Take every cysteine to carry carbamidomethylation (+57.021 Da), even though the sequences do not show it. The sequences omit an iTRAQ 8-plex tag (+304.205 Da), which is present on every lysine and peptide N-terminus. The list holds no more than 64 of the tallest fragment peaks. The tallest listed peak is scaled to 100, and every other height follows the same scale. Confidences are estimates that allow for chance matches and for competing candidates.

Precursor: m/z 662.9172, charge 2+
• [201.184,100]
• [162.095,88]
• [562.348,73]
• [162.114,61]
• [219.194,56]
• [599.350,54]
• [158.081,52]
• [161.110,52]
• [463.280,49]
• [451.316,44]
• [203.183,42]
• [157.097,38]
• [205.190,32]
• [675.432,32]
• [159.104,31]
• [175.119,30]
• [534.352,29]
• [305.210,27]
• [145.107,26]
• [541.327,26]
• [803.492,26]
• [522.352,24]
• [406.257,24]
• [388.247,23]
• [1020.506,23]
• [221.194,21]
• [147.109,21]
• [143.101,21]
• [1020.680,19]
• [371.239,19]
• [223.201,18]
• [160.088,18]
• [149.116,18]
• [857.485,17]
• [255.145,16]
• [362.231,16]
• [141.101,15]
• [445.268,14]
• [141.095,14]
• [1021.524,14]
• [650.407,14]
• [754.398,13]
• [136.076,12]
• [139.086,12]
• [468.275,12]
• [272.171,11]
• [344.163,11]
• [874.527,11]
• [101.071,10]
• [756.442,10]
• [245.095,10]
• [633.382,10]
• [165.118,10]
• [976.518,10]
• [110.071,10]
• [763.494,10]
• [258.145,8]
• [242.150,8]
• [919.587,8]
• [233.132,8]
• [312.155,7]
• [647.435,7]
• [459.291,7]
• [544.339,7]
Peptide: TGVIQAK
Chance of being right: 0.90
Modified residues: only the fixed ones
Formula: C45[13C]14H105N15[15N]2O16
Theoretical neutral mass: 1323.8336 Da
Explained intensity: 27%
Bonds covered: 6 of 6
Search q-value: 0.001
Identified fragments:
ion	m/z
b3+	562.35
b2+	463.28
y1+	451.32
b4+	675.43
a3+	534.35
cleaved tag	305.21
b5+	803.49
y2+	522.35
b1+	406.26
b2-H2O+	445.27
y3+	650.41
b6+	874.53
immonium Q	101.07
y3-NH3+	633.38
y4+	763.49
y6+	919.59
a4+	647.44
b3-H2O+	544.34

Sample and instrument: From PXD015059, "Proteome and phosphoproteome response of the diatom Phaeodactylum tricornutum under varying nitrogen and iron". The sample comes from Phaeodactylum tricornutum. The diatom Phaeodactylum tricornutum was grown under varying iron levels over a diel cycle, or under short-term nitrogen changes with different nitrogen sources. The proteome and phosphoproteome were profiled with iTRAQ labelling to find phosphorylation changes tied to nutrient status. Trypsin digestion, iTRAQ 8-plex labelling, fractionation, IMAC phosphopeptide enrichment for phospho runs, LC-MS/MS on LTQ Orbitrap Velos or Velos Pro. Sample details: material: cells. Digestion: trypsin. Spectra were acquired on LTQ Orbitrap Velos.